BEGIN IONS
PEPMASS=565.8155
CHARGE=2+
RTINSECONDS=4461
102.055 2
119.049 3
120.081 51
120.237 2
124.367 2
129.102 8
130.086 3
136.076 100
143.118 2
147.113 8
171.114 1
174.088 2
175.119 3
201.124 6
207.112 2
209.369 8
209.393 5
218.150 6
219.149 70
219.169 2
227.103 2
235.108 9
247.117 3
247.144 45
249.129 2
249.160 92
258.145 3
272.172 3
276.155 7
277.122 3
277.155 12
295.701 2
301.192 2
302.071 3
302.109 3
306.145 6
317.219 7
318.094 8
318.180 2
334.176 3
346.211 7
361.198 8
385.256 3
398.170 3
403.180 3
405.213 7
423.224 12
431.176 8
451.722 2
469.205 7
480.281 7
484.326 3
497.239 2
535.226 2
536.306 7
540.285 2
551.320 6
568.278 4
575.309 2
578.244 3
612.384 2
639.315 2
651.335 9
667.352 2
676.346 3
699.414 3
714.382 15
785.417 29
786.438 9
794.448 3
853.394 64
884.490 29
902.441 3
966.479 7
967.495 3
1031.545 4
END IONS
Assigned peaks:
m/z 147.113: y1 +K
m/z 218.150: y2 +A
m/z 317.219: y3 +V
m/z 480.281: y4 +Y
m/z 551.320: y5 +A
m/z 714.382: y6 +Y
m/z 785.417: y7 +A
m/z 884.490: y8 +V
m/z 1031.545: y9 +F
m/z 247.144: b2 +VF
m/z 346.211: b3 +V
m/z 129.102: y1-H2O
m/z 130.086: y1-NH3
m/z 201.124: y2-NH3
m/z 219.149: a2
m/z 207.112: int. AY-CO
m/z 235.108: int. AY
m/z 306.145: int. AYA
m/z 318.180: int. FVA
m/z 334.176: int. VAY
m/z 398.170: int. YAY
m/z 405.213: int. VAYA
m/z 469.205: int. AYAY
m/z 497.239: int. YAYV
m/z 120.081: imm. F
m/z 136.076: imm. Y
Possible identities:
1) VFVAYAYVAK, probability 0.99
Mods: none | Monoisotopic mass: 1129.6172 Da | Matched intensity: 56% | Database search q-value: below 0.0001 | Source protein: Methyltransferase (BSQ49_08475, A0A3S6QQ66) | Species: Liquorilactobacillus hordei | Residues the ladder does not order: none
Likely interfering peptide: LGIRPQEISSQVLPR, 3+, precursor 565.00. Ions: b2 171.114, y1 175.119, y2 272.172, y3 385.256, y4 484.326, y5 612.384, y6 699.414, b7 794.448

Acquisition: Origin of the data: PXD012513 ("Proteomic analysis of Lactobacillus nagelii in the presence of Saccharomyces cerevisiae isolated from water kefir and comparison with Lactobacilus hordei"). The sample: organism: Liquorilactobacillus hordei; strain: TMW 1.1822; material: whole culture cells; treatment: none (single culture); time: 10 hour; medium: water kefir medium. The protease used was trypsin. Data were collected with HCD fragmentation on Q Exactive HF.